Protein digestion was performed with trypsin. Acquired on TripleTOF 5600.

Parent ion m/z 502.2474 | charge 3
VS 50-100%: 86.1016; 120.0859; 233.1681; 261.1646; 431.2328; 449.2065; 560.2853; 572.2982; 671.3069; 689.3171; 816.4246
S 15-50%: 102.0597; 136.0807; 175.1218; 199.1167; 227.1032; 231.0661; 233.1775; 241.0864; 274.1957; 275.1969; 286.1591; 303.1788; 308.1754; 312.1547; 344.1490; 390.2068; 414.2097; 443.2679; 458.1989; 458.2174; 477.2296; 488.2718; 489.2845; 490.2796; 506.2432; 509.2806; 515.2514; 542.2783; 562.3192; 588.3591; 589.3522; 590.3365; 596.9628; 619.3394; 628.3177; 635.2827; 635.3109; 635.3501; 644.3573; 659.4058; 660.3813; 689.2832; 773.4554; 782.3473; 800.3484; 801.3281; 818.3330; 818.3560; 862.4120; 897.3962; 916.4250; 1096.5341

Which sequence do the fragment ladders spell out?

The precursor is at m/z 502.2474, its charge is 3+, and its neutral mass is 1503.720 Da.

y series (read from the C-terminus; start 19.018, water plus a proton):
y1 175.1218: +156.1040 = R
y2 303.1788: +128.0570 = Q
y3 431.2328: +128.0540 = Q
y4 560.2853: +129.0525 = E
y5 689.3171: +129.0318 = E
y6 818.3560: +129.0389 = E
Beyond the last y ion, up to the whole peptide (MH+): 686.37 = a gap, left open

b series, read from the N-terminus, starting from a proton (1.007):
b2 261.1646: +260.1573 = a gap that fits F + L/I (order open)
b3 390.2068: +129.0422 = E
b4 477.2296: +87.0228 = S
b 816.4246: +339.1950 = a gap, left open

The complement of y 818.3560 lies 210.15 from b 477.2296: a gap that fits L/I + P (order open)

Reading, N- to C-terminus: (260.1573 Da)ES(210.15 Da)EEEQQR (unresolved stretches are given as masses).

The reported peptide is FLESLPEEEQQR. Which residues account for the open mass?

260.1573: FL, 260.152 by calculation
210.15: LP, 210.137 by calculation
The peptide's calculated mass is 1503.721 Da.

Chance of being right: 99%
Annotated peaks: y5 at 689.3171, b2 at 261.1646, b5-H2O at 572.2982, a2 at 233.1681, y7-H2O²⁺ at 449.2065, y5-H2O at 671.3069, y4 at 560.2853, y3 at 431.2328, b7 at 816.4246, y6 at 818.3560, y7-H2O at 897.3962, y7²⁺ at 458.2174, y6-H2O at 800.3484, y2 at 303.1788, y1 at 175.1218, y8-NH3²⁺ at 506.2432, y4-H2O at 542.2783, b4 at 477.2296, y6-NH3 at 801.3281, y2-NH3 at 286.1591, internal PE at 227.1032, y3-NH3 at 414.2097, b5 at 590.3365, b3 at 390.2068